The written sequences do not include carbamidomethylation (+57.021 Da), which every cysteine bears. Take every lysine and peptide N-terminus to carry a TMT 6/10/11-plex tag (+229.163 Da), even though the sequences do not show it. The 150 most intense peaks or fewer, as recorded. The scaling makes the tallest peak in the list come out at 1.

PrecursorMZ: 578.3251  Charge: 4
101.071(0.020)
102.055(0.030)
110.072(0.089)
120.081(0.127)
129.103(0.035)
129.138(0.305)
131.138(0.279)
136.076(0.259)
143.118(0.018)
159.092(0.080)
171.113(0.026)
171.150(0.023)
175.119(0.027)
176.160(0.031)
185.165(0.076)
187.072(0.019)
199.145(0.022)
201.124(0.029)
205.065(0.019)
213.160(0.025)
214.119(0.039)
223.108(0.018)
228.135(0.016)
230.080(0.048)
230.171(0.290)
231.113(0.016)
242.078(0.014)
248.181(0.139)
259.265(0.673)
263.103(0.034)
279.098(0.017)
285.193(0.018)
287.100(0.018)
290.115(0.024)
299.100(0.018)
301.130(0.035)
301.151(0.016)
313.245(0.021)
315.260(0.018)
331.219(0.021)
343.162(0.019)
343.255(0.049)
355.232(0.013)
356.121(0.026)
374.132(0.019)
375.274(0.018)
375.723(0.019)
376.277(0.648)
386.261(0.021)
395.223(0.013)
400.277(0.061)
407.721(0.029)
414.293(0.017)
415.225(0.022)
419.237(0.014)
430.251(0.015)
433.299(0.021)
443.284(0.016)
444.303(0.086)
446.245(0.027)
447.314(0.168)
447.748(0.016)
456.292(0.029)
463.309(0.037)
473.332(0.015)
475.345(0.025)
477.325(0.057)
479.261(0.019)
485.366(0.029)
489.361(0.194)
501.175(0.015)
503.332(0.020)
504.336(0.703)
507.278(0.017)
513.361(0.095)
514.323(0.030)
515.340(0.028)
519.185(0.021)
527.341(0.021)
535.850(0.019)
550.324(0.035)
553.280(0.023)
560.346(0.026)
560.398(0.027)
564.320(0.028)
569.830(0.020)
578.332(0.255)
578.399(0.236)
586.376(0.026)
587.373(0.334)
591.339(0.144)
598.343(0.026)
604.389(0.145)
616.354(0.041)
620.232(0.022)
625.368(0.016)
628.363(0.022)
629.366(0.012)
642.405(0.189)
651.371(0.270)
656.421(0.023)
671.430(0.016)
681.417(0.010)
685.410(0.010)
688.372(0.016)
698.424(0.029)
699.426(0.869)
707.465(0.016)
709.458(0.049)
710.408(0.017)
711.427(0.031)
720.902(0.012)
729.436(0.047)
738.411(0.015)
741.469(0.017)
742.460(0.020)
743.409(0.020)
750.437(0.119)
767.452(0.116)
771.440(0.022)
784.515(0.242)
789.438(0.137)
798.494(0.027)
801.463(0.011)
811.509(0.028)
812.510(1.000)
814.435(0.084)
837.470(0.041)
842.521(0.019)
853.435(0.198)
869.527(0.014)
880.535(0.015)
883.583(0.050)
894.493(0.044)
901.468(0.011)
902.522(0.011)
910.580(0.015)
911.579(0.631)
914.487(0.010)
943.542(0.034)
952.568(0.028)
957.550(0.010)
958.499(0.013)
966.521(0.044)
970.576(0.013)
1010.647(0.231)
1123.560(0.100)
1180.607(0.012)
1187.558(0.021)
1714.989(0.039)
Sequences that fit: {"LGIEGLVVIGGDGSYM(ox)GAK": "secure"}
PTMs: oxidation on M16
Intensity explained: 61%
Cleavages seen: 15 of 18
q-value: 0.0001
Species: Bacillus subtilis
Measured neutral mass: 2309.271 Da
Residues the ladder does not order: G10-G13
What each peak is: 376.277: y1, 447.314: y2, 504.336: y3, 651.371: y4, 814.435: y5, 407.721: y5++, 901.468: y6, 1187.558: y10, 343.255: b1, 400.277: b2, 513.361: b3, 642.405: b4, 699.426: b5, 812.510: b6, 911.579: b7, 1010.647: b8, 587.373: y4-CH4SO, 750.437: y5-CH4SO, 375.723: y5-CH4SO++, 837.470: y6-CH4SO, 894.493: y7-CH4SO, 1123.560: y10-CH4SO, 681.417: b5-H2O, 315.260: a1, 485.366: a3, 671.430: a5, 784.515: a6, 883.583: a7, 143.118: GI-CO internal, 171.113: GI internal, 171.150: VV-CO internal, 185.165: LV-CO internal, 187.072: EG internal, 199.145: VV internal, 205.065: M(ox)G internal, 213.160: LV internal, 228.135: IGG internal, 287.100: GGDG internal, 343.162: IGGD internal, 102.055: imm(E), 136.076: imm(Y), 230.171: cleaved tag, 129.138: reporter, 131.138: reporter

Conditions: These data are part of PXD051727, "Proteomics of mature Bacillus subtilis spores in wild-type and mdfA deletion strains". The biological material was derived from Bacillus subtilis PY79. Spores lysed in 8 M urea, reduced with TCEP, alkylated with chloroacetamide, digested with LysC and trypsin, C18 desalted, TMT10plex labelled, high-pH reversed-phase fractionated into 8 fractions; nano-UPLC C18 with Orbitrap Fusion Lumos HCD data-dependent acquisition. Protein digestion was performed with trypsin.